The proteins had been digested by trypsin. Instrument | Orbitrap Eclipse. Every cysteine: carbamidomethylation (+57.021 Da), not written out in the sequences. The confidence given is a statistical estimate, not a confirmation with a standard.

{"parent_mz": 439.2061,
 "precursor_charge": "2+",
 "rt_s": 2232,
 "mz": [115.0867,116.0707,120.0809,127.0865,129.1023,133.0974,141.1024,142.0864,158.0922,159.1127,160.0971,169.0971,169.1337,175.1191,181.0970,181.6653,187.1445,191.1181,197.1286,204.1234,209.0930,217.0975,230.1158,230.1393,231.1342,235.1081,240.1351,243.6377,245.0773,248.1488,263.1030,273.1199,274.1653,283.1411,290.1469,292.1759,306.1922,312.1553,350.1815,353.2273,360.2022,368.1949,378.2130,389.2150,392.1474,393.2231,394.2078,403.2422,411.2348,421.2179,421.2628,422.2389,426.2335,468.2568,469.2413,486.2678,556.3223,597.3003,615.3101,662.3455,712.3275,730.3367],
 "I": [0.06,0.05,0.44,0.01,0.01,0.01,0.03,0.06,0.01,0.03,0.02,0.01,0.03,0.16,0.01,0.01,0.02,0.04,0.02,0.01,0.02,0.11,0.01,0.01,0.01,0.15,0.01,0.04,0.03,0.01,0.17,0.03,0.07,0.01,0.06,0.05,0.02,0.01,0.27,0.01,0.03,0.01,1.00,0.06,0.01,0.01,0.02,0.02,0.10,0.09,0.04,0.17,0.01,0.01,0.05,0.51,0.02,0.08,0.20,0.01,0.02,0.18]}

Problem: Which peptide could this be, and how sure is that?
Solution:
* FDEPVDR (99%)

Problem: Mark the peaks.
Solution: 120.0809 = imm. F, 158.0922 = y1-NH3, 169.1337 = internal-PV-CO, 175.1191 = y1, 197.1286 = internal-PV, 235.1081 = a2, 243.6377 = y4^2+, 245.0773 = internal-DE, 263.1030 = b2, 273.1199 = y2-NH3, 290.1469 = y2, 312.1553 = internal-PVD, 389.2150 = y3, 392.1474 = b3, 468.2568 = y4-H2O, 469.2413 = y4-NH3, 486.2678 = y4, 597.3003 = y5-H2O, 615.3101 = y5, 712.3275 = y6-H2O, 730.3367 = y6

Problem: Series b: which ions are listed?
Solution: b2 and b3.

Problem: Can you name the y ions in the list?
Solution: y1, y2, y3, y4, y5 and y6.

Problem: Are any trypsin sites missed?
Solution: No missed sites.